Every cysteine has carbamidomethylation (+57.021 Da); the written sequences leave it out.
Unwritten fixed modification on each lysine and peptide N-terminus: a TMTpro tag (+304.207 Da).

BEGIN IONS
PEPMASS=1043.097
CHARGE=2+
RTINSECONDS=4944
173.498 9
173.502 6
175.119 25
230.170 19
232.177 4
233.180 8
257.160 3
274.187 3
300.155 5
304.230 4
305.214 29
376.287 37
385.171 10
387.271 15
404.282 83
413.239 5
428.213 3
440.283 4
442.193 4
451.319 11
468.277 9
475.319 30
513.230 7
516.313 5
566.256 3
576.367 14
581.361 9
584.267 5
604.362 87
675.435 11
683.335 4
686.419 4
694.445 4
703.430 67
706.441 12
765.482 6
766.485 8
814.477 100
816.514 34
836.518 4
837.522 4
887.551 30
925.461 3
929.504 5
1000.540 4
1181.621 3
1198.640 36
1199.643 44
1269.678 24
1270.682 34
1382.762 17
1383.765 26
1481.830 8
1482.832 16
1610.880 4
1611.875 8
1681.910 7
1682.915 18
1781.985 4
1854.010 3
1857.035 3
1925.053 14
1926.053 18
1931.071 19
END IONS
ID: VAEVIAPTADGAAVELVR (prob. 99%)
Mods: only the fixed ones; Calculated monoisotopic mass: 2084.1802 Da; Protein match: RIMS binding protein 2 (Rimbp2, D4A2L1); Residues: 557-574; Taxon: Rattus norvegicus; Neutral mass: 2084.179 Da
Fragment annotation:
- y1, 175.119
- y2-NH3, 257.160
- y2, 274.187
- int(AEV), 300.155
- intact tag, 305.214
- a1, 376.287
- int(PTAD), 385.171
- y3, 387.271
- b1, 404.282
- int(AEVI), 413.239
- int(PTADG), 442.193
- b2, 475.319
- int(PTADGA), 513.230
- y4, 516.313
- a3, 576.367
- b3, 604.362
- a4, 675.435
- y6, 686.419
- b4, 703.430
- y8, 814.477
- b5, 816.514
- b6, 887.551
- y9, 929.504
- y10, 1000.540
- y12-NH3, 1181.621
- y12, 1198.640
- y12 isotope, 1199.643
- y13, 1269.678
- y13 isotope, 1270.682
- y14, 1382.762
- y14 isotope, 1383.765
- y15, 1481.830
- y16, 1610.880
- y17, 1681.910

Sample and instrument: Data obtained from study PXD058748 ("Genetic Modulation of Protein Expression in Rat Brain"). This one is from Rattus norvegicus. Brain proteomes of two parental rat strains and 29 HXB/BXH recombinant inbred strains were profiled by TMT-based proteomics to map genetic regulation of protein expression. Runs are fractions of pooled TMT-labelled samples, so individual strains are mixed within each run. For digestion, trypsin was used. Precursors were fragmented using HCD; instrument: Orbitrap Fusion.